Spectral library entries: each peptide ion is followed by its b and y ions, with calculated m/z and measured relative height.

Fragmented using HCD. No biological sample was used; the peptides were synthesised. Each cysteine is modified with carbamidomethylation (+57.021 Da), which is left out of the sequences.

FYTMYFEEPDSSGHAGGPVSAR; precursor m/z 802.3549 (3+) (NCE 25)
175.119, 500 y1
311.139, 3200 b2
333.188, 200 y3
412.187, 3000 b3
426.228, 300 y9++
529.309, 200 y5
541.771, 500 y12++
543.227, 800 b4
586.331, 300 y6
643.352, 800 y7
647.810, 4799 y14++
706.291, 600 b5
712.332, 1800 y15++
776.853, 4699 y16++
850.387, 9999 y17++
908.470, 500 y10
931.919, 7597 y18++
995.502, 500 y11
997.439, 3601 y19++
1047.963, 4699 y20++
1082.534, 800 y12
1129.495, 500 y21++
1294.613, 1400 y14

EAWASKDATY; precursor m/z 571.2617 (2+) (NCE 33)
182.081, 9999 y1
201.087, 1700 b2
283.129, 2900 y2
387.166, 1600 b3
458.203, 1000 b4
471.222, 800 y8++
597.288, 2500 y5
684.320, 7402 y6
755.357, 8500 y7
788.357, 600 b7
859.394, 1000 b8
941.436, 2400 y8
960.442, 600 b9

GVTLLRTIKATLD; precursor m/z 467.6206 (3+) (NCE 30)
134.045, 1000 y1
157.097, 1899 b2
247.129, 900 y2
258.145, 500 b3
348.177, 200 y3
419.214, 100 y4
459.274, 200 y8++
515.816, 1600 y9++
527.343, 100 b10++
572.358, 1700 y10++
622.882, 9999 y11++
761.440, 100 y7
854.546, 200 b8
1030.625, 100 y9

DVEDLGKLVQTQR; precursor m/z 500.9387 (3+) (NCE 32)
175.119, 1800 y1
215.103, 4699 b2
303.178, 600 y2
344.145, 500 b3
404.225, 2600 y3
436.769, 1600 y7++
459.172, 600 b4
465.280, 4199 y8++
521.822, 4699 y9++
532.284, 6801 y4
572.256, 200 b5
579.336, 4499 y10++
629.278, 200 b6
631.352, 7597 y5
643.857, 9999 y11++
744.436, 8700 y6
757.373, 200 b7
870.457, 600 b8
872.531, 1000 y7
929.553, 2800 y8
1042.637, 200 y9